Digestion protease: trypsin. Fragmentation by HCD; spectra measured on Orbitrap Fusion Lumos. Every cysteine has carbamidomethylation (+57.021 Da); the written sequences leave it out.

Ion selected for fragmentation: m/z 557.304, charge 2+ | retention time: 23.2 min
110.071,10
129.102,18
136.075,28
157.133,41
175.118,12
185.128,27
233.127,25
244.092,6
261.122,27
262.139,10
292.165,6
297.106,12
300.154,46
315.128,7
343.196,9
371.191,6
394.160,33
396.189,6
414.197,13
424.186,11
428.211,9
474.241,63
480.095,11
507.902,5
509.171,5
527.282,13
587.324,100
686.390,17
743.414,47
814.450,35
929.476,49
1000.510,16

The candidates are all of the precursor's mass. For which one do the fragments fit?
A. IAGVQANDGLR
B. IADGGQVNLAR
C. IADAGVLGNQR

Final answer: C, IADAGVLGNQR.

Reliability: 99%
What each peak is: a2 157.133, y1 175.118, b2 185.128, int. DAG 244.092, b3 300.154, int. ADAG 315.128, a4 343.196, b4 371.191, b5 428.211, y4 474.241, b6 527.282, y5 587.324, y6 686.390, y7 743.414, y8 814.450, y9 929.476, y10 1000.510